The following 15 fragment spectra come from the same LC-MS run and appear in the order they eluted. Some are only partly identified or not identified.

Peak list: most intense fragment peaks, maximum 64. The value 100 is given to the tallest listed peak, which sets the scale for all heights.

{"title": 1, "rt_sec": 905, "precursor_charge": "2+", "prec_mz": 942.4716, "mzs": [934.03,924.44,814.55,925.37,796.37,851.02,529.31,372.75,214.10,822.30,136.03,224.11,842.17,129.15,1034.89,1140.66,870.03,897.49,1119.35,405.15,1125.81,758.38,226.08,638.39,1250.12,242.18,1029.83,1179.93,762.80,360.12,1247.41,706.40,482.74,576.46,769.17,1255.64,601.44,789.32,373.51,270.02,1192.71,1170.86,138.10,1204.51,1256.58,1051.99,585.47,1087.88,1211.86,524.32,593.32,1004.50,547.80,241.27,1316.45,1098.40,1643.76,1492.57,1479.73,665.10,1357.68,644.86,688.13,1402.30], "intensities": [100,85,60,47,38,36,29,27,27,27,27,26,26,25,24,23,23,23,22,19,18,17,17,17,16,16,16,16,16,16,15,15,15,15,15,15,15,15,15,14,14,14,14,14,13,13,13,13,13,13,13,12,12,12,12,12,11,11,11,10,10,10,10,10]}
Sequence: QLYETTDTSTRLQAEK, 50%
Measured neutral mass: 1882.929 Da
What each peak is:
y1-H2O 129.15
imm Y 136.03
a2 214.10
b2-H2O 224.11
b2 242.18
b3 405.15
a8 924.44
b10 1140.66
y13 1479.73

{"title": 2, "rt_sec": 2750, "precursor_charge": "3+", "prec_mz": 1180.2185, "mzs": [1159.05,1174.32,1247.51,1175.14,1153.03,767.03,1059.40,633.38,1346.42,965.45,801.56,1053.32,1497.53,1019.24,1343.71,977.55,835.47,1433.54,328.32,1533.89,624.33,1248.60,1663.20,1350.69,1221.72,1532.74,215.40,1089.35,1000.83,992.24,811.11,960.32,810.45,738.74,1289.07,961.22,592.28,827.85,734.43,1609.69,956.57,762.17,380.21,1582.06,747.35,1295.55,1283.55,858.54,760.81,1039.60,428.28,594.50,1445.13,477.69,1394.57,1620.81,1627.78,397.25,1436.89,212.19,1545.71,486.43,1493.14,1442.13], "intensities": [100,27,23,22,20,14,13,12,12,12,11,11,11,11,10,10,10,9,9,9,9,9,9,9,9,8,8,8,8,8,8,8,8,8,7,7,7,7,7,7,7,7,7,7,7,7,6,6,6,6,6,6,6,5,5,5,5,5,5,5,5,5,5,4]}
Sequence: TLLEGEESRM(ox)SGECAPNVSVSVSTSHTTISGGGSR, 90%
Calculated mass: 3537.6312 Da | Matched intensity: 40% | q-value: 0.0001 | Species: Homo sapiens | Measured neutral mass: 3537.634 Da
What each peak is:
b3 328.32
y13++ 624.33
y7 633.38
y8 734.43
y16++ 767.03
y17-H2O++ 801.56
y17++ 810.45
y9 835.47
y20-H2O++ 956.57
y20++ 965.45
y21++ 1000.83
b20++ 1053.32
y11 1059.40
precursor-H2O+++ 1174.32
y13 1247.51
y13 M+1 1248.60
b26-H2O++ 1343.71
y14 1346.42
y15 1433.54
y16 1532.74
y16 M+1 1533.89
b31++ 1582.06
b15 1609.69
y33++ 1663.20

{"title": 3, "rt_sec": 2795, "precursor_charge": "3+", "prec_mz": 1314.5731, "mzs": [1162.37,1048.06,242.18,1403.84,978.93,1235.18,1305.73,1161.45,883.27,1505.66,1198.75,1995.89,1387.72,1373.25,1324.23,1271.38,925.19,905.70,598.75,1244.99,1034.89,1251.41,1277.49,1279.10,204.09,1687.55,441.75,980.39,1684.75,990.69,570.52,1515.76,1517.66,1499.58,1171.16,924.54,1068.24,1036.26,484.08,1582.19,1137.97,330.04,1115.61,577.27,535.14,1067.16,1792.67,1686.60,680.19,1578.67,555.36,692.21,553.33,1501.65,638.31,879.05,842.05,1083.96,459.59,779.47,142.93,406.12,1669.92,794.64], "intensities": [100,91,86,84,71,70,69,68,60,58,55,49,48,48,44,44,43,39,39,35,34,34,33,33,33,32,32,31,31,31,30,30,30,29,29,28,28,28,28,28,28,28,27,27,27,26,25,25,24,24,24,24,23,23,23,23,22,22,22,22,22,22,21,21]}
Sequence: LQSLQISNEKEDDENENKEEQGADWEESGGFGSDK, 60%
Measured neutral mass: 3940.697 Da
What each peak is:
b2 242.18
y4 406.12
y5-H2O 535.14
y5 553.33
b5 570.52
y9 883.27
y11 or b32+++ 1198.75
b21++ 1251.41
y23++ 1279.10
y30++ or b30-H2O++ 1686.60

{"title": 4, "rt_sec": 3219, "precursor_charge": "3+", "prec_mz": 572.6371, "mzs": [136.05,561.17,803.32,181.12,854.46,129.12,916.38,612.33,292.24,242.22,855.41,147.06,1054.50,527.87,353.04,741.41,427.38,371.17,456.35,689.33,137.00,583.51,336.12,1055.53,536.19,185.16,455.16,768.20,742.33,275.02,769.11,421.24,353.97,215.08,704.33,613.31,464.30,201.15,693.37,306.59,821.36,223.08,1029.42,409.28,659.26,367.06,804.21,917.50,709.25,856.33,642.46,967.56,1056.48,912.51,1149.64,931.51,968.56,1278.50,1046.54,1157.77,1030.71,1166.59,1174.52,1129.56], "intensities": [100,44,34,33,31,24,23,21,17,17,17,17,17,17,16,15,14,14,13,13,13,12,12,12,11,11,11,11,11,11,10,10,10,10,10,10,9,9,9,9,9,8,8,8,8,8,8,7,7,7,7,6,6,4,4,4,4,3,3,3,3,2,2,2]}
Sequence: YQELQSLLESHQLK, 99%
Calculated mass: 1714.8890 Da | Matched intensity: 44% | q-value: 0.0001 | Species: Xenopus laevis | Measured neutral mass: 1714.889 Da
What each peak is:
y1-H2O 129.12
imm Y 136.05
y1 147.06
y2-H2O 242.22
b2-NH3 275.02
b2 292.24
y5++ 306.59
y3-NH3 or y6++ 371.17
b3 421.24
y9++ 527.87
y5 612.33
y5 M+1 613.31
y6 741.41
y7 854.46
y7 M+1 855.41
y8 967.56
y8 M+1 968.56
y9 1054.50
y9 M+1 1055.53
b10-NH3 1174.52

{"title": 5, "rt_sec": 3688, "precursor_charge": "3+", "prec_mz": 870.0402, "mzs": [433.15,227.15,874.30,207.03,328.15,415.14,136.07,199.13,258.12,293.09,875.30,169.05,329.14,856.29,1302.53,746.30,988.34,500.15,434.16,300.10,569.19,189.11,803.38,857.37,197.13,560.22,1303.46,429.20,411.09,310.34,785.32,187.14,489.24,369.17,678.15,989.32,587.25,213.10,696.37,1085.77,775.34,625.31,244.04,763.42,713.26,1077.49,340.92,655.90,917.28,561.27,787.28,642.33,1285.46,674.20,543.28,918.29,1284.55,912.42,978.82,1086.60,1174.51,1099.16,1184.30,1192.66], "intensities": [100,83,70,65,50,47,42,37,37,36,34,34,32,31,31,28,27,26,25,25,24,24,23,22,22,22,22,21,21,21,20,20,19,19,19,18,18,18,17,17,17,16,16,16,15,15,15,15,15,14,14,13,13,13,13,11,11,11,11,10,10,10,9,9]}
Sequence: AADVTESEAPDSEPVYEAADQPETS, 90%
Calculated mass: 2607.0984 Da | Matched intensity: 43% | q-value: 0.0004 | Species: Xenopus laevis | Measured neutral mass: 2607.099 Da
What each peak is:
imm Y 136.07
y2-H2O 189.11
y2 207.03
b3 258.12
y4-H2O 415.14
y4 433.15
y4 M+1 434.16
y5 561.27
b6-H2O 569.19
b6 587.25
b7 674.20
a8 775.34
b8-H2O 785.32
b8 803.38
b9-H2O 856.29
b9 874.30
b9 M+1 875.30
b23-H2O++ 1192.66
b13-H2O 1284.55
b13 1302.53
b13 M+1 1303.46

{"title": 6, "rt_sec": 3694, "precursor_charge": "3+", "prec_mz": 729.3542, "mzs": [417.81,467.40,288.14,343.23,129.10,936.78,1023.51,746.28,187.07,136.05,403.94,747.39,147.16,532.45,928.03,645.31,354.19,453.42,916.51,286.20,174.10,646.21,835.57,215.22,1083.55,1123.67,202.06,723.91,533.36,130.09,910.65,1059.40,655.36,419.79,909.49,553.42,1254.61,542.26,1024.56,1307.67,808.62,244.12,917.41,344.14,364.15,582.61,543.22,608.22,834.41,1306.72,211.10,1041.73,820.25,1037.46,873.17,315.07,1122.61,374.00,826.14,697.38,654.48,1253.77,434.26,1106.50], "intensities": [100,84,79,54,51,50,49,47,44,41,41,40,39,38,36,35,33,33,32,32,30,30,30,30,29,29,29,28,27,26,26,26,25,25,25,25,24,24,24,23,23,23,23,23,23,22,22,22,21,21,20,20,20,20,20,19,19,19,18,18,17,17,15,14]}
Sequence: NSLNEANHGGEFGITLEDLR, 90%
Calculated mass: 2185.0400 Da | Matched intensity: 23% | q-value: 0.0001 | Measured neutral mass: 2185.041 Da
What each peak is:
a2 174.10
b2 202.06
b4++ 215.22
y2 288.14
b3 315.07
b11-H2O++ 553.42
y5 645.31
b13-H2O++ 655.36
y6 746.28
y8 916.51
y8 M+1 917.41
y17++ 936.78
y12 1306.72

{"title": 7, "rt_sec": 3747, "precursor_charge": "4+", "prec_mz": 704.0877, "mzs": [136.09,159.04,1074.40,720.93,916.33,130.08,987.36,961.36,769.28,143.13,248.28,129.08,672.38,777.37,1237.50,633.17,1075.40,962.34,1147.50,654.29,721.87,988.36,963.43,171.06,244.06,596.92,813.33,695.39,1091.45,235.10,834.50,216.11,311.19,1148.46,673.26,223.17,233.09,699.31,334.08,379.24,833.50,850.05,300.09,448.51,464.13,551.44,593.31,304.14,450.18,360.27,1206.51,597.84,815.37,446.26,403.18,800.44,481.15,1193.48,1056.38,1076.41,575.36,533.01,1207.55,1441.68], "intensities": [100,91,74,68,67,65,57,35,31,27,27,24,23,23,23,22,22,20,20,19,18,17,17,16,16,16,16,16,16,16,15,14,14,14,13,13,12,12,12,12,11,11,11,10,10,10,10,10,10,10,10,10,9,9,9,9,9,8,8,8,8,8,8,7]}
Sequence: MDRTEISQWILPHDYDHADLETK, 99%
Calculated mass: 2812.3126 Da | Matched intensity: 53% | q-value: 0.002 | Species: Xenopus laevis | Measured neutral mass: 2812.322 Da
What each peak is:
y1-H2O 129.08
y1-NH3 130.08
imm Y 136.09
imm W 159.04
y2 248.28
b3 403.18
b8++ or y12+++ 481.15
b14+++ 575.36
b5 633.17
y11++ 672.38
y12++ 720.93
y13++ 777.37
y7 813.33
b7-H2O 815.37
b7 833.50
b8 961.36
b8 M+1 962.34
y9-NH3 1074.40
y9-NH3 M+1 1075.40
y9 1091.45
b9 1147.50
b9 M+1 1148.46
y10 1206.51
y10 M+1 1207.55

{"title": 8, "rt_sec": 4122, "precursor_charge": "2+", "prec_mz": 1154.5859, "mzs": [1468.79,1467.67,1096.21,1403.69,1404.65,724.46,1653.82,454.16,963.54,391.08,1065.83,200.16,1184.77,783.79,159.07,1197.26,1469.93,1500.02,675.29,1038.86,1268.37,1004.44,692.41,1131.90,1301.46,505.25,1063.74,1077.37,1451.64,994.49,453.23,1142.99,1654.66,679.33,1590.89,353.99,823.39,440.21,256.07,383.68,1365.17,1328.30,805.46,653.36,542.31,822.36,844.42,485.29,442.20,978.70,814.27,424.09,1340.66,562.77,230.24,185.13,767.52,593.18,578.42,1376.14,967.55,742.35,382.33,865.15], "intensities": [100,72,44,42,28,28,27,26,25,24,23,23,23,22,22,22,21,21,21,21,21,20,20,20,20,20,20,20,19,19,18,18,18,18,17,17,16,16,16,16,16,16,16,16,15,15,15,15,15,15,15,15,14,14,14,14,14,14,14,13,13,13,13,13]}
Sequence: ALAQTGISVPSYYNPAAVNPM(ox)K, 90%
Calculated mass: 2307.1569 Da | Matched intensity: 24% | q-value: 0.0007 | Measured neutral mass: 2307.157 Da
What each peak is:
b2 185.13
b3 256.07
y3 391.08
b5 485.29
y4 505.25
b6 542.31
y6 675.29
b8-H2O 724.46
b8 742.35
y14++ 783.79
b9-H2O 823.39
y13 1467.67
y15 1653.82
y15 M+1 1654.66

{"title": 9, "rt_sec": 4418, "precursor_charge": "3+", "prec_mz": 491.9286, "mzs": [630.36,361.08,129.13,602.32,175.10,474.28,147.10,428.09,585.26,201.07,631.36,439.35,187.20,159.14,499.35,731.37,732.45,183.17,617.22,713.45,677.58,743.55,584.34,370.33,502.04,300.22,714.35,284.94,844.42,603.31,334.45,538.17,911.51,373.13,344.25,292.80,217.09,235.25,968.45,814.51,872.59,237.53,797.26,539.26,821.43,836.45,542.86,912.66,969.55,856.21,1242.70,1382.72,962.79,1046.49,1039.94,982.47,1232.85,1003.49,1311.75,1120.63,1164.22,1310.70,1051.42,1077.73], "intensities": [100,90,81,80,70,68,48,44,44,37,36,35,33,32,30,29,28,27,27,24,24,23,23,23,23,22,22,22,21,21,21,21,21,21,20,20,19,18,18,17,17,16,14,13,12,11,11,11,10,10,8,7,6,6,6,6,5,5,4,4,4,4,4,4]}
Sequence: KDAISDLEQLWR, 99%
Calculated mass: 1472.7623 Da | Matched intensity: 42% | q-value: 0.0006 | Species: Xenopus laevis | Measured neutral mass: 1472.764 Da
What each peak is:
imm W 159.14
y1 175.10
y2-NH3 344.25
y2 361.08
y3 474.28
y4-H2O 584.34
y4-NH3 585.26
y4 602.32
y4 M+1 603.31
b6 630.36
b6 M+1 631.36
y5-H2O 713.45
y5 731.37
y6 844.42
b9-H2O 982.47
y8 1046.49

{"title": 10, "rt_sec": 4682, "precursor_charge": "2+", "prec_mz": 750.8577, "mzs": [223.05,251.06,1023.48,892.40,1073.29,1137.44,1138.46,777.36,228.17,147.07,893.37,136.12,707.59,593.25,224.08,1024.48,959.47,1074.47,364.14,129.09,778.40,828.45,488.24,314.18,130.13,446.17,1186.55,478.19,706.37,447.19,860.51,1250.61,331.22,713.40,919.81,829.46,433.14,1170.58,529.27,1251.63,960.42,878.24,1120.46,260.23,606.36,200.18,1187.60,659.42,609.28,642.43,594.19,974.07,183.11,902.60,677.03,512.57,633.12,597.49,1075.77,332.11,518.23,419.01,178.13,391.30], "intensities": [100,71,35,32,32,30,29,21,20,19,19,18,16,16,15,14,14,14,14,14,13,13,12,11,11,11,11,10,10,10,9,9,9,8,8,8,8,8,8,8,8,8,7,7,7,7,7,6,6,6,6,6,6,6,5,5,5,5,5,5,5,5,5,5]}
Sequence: SYLNMDAIM(ox)DAIK, 99%
Calculated mass: 1499.7000 Da | Matched intensity: 61% | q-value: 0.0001 | Species: Xenopus laevis | Measured neutral mass: 1499.701 Da
What each peak is:
y1-H2O 129.09
imm Y 136.12
y1 147.07
a2 223.05
b2 251.06
y2 260.23
y3-NH3 314.18
y3 331.22
b3 364.14
y4 446.17
b4 478.19
y5 593.25
y5 M+1 594.19
b5 609.28
y6 706.37
y12++ 707.59
y7 777.36
y7 M+1 778.40
y8 892.40
y8 M+1 893.37
y9 1023.48
y9 M+1 1024.48
y10-NH3 1120.46
y10 1137.44
b10 1170.58
y11 1250.61
y11 M+1 1251.63

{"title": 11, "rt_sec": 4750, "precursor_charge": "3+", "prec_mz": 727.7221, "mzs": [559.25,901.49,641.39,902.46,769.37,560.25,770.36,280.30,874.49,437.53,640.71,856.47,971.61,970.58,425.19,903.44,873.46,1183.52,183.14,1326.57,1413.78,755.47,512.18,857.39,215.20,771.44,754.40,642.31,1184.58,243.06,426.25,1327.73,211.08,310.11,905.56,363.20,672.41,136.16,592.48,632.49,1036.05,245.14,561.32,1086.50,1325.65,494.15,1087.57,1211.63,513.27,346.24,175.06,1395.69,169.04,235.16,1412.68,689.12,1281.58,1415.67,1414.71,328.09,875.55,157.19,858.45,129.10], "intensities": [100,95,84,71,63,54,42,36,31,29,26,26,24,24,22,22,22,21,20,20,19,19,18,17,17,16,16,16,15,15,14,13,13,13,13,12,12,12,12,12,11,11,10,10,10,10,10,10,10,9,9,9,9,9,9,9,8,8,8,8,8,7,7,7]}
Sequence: IEELRLFPPDDSPLPVTSR, 99%
Calculated mass: 2180.1477 Da | Matched intensity: 60% | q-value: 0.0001 | Measured neutral mass: 2180.144 Da
What each peak is:
y1-H2O 157.19
y1 175.06
a2 215.20
b2 243.06
y2-NH3 245.14
y5++ 280.30
y3-NH3 346.24
y3 363.20
y5 559.25
y11++ 592.48
y12++ 640.71
b5 641.39
b5 M+1 642.31
y6 672.41
b6 754.40
b13++ 755.47
y7 769.37
y8 856.47
y8 M+1 857.39
a7 873.46
b7 901.49
b7 M+1 902.46
y16++ 905.56
y9 971.61
y10 1086.50
y11 1183.52
y11 M+1 1184.58
b11 1325.65
b12-NH3 1395.69
b12 1412.68

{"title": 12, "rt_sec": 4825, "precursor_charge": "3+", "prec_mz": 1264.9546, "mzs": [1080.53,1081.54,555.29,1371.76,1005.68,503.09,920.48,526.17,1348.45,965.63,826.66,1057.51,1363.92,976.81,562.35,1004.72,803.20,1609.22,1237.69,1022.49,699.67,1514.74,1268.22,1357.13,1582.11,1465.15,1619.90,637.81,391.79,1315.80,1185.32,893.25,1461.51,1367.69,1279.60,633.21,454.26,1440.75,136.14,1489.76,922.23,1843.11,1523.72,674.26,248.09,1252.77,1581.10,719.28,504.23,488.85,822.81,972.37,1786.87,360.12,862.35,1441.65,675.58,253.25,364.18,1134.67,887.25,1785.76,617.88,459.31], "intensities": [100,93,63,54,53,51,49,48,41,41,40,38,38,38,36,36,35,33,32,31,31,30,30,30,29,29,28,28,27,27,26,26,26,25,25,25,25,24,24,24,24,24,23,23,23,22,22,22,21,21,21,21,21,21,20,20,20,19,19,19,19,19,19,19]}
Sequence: IRVGEPGQAGDPGMVSAYGAGLEGGTTGNAAEFIVNTTK, 90%
Calculated mass: 3791.8425 Da | Matched intensity: 28% | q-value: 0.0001 | Species: Xenopus laevis | Measured neutral mass: 3791.842 Da
What each peak is:
imm Y 136.14
y2 248.09
b2-NH3 253.25
b5 555.29
y5 562.35
b13++ 617.88
y6 675.58
b19++ 922.23
b10 965.63
y21++ 1004.72
y9 1022.49
b11 1080.53
y28++ 1357.13
y15 1523.72
y34++ 1619.90
b18 1785.76
b18 M+1 1786.87

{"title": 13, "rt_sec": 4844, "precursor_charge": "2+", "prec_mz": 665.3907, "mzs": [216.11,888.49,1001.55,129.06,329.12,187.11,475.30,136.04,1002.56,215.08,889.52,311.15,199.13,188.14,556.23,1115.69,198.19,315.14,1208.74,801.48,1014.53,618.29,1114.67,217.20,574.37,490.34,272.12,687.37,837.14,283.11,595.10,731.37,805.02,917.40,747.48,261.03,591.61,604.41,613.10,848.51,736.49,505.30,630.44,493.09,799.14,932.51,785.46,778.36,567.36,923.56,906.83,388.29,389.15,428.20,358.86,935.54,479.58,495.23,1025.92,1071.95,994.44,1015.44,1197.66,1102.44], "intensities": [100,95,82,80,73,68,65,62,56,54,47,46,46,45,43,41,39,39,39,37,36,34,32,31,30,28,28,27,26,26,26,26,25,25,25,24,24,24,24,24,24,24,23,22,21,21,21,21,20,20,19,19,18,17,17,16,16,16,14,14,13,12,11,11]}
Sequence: NTLLSNLVSQLK, 99%
Calculated mass: 1328.7664 Da | Matched intensity: 39% | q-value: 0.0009 | Species: Xenopus laevis | Measured neutral mass: 1328.767 Da
What each peak is:
y1-H2O 129.06
b2-NH3 199.13
b2 216.11
b3-H2O 311.15
b3 329.12
y3 388.29
y4 475.30
y5 574.37
y6 687.37
y7 801.48
y8 888.49
y8 M+1 889.52
y9 1001.55
y9 M+1 1002.56
y10 1114.67

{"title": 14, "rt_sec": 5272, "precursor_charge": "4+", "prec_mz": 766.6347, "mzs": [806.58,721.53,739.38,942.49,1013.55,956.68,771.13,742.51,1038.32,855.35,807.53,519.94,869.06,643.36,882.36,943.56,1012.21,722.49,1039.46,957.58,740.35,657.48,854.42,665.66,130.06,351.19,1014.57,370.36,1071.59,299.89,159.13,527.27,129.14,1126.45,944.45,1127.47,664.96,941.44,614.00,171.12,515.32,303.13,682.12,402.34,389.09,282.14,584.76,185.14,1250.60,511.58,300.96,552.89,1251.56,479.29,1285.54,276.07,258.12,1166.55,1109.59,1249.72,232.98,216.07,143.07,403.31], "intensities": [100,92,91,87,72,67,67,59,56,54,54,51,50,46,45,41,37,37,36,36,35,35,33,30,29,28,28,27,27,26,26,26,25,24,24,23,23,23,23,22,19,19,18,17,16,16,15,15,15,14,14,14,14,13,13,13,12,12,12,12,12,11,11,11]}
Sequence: IGLAEELRHM(ox)FQVAWNNPSDPYKGFK, 99%
Calculated mass: 3062.5073 Da | Matched intensity: 49% | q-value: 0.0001 | Species: Xenopus laevis | Measured neutral mass: 3062.510 Da
What each peak is:
y1-NH3 130.06
a2 143.07
imm W 159.13
b2 171.12
y2-H2O 276.07
y3 351.19
y6++ 370.36
y4 479.29
y9++ 519.94
b11++ 657.48
b12++ 721.53
y6 739.38
y6 M+1 740.35
b13++ 771.13
b14++ 806.58
y7 854.42
b8 882.36
y8 941.44
b16++ 956.68
b17++ 1013.55
y9 1038.32
y9 M+1 1039.46
b10 1166.55
a11 1285.54

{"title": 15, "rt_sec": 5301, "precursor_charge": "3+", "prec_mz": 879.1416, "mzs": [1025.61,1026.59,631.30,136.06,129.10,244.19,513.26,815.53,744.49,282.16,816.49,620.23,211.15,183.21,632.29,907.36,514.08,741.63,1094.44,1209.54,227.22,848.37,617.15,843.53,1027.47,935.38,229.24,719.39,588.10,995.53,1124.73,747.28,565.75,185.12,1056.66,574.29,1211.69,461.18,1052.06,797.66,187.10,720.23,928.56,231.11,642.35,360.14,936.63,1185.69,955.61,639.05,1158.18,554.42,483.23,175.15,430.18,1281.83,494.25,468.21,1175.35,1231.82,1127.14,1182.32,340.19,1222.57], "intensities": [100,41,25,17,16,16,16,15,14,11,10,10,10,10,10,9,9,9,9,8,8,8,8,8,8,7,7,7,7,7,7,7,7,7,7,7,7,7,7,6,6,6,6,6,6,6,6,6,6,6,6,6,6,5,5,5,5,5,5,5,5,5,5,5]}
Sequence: SKGIAYVEFVDQSSVPLAIGLTGQR, 99%
Calculated mass: 2634.4017 Da | Matched intensity: 54% | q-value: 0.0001 | Species: Xenopus laevis | Measured neutral mass: 2634.403 Da
What each peak is:
imm Y 136.06
y1 175.15
b5++ 229.24
y4++ 231.11
y4 461.18
y10++ 513.26
y5 574.29
b6 620.23
y6 631.30
y6 M+1 632.29
b7 719.39
y7 744.49
y8 815.53
b8 848.37
y9 928.56
b9 995.53
y10 1025.61
y10 M+1 1026.59
b10 1094.44
y11 1124.73
y22++ 1182.32
b11 1209.54
y12 1211.69

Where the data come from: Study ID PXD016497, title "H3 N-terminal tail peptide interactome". This one is from Xenopus laevis. Recorded for this sample: material: egg extract; extract: biotinylated H3.3 N-terminal tail peptide pull-down, streptavidin beads. Protein digestion was performed with trypsin. MS2 spectra: HCD, acquired on Orbitrap Fusion. Fragment tolerance: 0.5 m/z.